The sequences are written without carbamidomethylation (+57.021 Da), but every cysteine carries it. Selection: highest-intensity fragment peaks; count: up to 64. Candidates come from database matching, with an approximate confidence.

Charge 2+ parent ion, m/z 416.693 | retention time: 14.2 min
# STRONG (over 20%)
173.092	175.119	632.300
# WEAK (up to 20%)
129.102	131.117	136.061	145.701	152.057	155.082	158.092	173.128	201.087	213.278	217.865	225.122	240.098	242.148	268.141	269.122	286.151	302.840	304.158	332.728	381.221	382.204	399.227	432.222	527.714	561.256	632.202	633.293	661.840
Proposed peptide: AEAEQER - 99%
Mods: none
Elemental formula: C32H53N11O15
Monoisotopic mass: 831.3723 Da
Share of listed intensity explained: 63%
Backbone bonds with an ion: 5 of 6
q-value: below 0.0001
Order taken from the database: A1-E2
Fragment matches: y1 (175.119) | a2 (173.092) | y5 (632.300) | y2-H2O (286.151) | b2 (201.087) | y1-NH3 (158.092) | y4 (561.256) | y3 (432.222) | y2 (304.158)

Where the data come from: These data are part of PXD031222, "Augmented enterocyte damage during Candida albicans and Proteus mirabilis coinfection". The study's record names Candida albicans and Proteus mirabilis HI4320. For digestion, trypsin was used. Instrument: Q Exactive HF.